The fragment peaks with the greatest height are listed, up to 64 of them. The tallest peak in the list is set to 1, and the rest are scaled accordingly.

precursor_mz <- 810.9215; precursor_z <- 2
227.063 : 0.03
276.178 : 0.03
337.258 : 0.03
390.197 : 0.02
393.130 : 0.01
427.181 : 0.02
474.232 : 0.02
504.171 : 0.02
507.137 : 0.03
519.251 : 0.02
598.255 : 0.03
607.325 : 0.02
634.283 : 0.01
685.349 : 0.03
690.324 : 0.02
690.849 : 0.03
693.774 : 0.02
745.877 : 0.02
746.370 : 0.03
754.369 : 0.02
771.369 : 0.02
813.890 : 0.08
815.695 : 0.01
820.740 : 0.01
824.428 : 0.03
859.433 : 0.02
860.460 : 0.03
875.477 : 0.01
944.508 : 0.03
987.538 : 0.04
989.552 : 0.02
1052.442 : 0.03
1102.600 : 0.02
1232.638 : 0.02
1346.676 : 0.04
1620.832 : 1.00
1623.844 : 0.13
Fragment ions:
390.20 → y3 +DQK
746.37 → y6 +LNE
987.54 → y8 +KL
754.37 → y12^2
519.25 → b4
634.28 → b5 +D
875.48 → b7 +KL
1102.60 → b9 +LN
1346.68 → b11 +ED
607.33 → b10-H2O^2
1620.83 → precursor
Best match: LQNYDKLLNEDQK
Posterior probability: 0.90
Chemical formula: C70H113N19O25
Intensity explained: 61%
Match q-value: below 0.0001
Protein match: Energy-dependent translational throttle protein EttA (ettA, A0A1M5SNN9)
Measured neutral mass: 1619.828 Da

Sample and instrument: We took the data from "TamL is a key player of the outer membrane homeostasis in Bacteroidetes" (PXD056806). The sample was obtained from Flavobacterium johnsoniae. Outer membrane or OMV proteins digested by FASP with trypsin; nanoLC (C18 Aurora 25 cm, 60 min gradient) on timsTOF Pro with DDA-PASEF. The sample: medium: CYE medium. The proteins had been digested by trypsin. For these measurements the instrument was timsTOF Pro.